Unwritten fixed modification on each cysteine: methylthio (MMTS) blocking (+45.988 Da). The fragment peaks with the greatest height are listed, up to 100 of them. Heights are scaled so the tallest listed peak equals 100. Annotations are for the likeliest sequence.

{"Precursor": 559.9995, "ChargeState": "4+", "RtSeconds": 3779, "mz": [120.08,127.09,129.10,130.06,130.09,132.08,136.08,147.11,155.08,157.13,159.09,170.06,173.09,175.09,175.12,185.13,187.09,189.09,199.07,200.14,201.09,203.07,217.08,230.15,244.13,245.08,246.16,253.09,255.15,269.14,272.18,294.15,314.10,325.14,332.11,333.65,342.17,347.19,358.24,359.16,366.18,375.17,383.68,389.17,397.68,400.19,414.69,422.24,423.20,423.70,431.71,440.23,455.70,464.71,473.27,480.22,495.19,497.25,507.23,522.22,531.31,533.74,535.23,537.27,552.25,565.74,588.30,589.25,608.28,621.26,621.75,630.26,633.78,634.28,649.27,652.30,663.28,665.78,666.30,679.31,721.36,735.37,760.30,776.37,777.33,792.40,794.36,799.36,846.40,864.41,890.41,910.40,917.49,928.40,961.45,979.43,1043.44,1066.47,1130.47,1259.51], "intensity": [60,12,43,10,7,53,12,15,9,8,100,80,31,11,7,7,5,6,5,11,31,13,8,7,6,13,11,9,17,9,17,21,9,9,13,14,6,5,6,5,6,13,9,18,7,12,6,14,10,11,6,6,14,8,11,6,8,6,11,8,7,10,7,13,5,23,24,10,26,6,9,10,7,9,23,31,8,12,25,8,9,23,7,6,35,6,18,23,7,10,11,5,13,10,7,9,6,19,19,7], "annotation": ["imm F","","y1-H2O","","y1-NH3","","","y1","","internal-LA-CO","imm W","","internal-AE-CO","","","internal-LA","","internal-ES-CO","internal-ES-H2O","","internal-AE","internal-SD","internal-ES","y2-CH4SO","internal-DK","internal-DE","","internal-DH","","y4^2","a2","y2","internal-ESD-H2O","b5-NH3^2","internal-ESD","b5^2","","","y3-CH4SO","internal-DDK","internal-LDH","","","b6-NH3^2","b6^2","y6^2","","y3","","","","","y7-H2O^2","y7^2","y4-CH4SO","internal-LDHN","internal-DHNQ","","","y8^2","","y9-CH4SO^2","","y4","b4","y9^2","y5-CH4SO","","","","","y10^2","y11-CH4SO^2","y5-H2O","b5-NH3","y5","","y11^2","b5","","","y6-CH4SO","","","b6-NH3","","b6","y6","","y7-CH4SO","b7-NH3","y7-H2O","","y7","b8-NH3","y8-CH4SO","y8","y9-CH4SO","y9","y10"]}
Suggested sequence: WLDHNQLAESDEFDDKM[+15.9949]K - 0.99
Chemical formula: C96H141N25O35S; Calculated monoisotopic mass: 2235.9743 Da; Mass error: -2.4 ppm; Backbone bonds with an ion: 14 of 17; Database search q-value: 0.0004; Protein: Uncharacterized protein (AXG93_3506s1130, A0A176VKF2); Location: 586-603; Organism: Marchantia polymorpha; Measured neutral mass: 2235.969 Da; Specificity: one end was not made by the enzyme; Residues whose order the peaks leave open: W1-H4

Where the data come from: Sample from Marchantia polymorpha. The proteins had been digested by trypsin. Instrument used: Orbitrap Exploris 480. Fragmentation used: HCD.